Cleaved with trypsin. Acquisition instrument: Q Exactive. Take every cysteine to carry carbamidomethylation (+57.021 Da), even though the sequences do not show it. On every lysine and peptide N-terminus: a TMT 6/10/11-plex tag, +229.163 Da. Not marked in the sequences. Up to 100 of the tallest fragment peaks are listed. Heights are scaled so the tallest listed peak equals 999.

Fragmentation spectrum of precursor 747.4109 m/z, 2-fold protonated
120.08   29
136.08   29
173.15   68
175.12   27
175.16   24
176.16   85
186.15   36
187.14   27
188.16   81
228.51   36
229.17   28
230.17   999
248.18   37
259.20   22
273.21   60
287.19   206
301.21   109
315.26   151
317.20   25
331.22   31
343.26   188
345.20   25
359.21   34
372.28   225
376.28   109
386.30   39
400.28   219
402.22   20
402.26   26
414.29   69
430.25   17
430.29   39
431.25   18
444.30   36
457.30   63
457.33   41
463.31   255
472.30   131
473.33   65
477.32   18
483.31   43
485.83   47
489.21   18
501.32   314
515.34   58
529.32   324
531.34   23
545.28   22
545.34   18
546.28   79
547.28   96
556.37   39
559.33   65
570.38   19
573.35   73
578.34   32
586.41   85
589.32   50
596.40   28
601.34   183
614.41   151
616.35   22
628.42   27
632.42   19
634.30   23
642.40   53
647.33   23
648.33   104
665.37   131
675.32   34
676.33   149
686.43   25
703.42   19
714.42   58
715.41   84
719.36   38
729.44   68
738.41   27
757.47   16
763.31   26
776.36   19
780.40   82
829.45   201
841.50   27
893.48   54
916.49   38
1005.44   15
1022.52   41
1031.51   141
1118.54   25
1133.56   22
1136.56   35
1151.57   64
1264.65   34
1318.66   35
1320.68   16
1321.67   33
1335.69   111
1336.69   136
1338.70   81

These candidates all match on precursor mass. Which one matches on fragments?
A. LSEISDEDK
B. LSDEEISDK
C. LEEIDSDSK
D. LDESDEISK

C, i.e. LEEIDSDSK.

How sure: firm
Ion assignments:
- 230.17: tag ion
- 315.26: a1
- 343.26: b1
- 376.28: y1
- 444.30: a2
- 463.31: y2
- 472.30: b2
- 573.35: a3
- 578.34: y3
- 601.34: b3
- 665.37: y4
- 686.43: a4
- 714.42: b4
- 738.41: p-18(2+)
- 780.40: y5
- 829.45: b5
- 893.48: y6
- 916.49: b6
- 1022.52: y7
- 1031.51: b7
- 1118.54: b8
- 1133.56: y8-18
- 1151.57: y8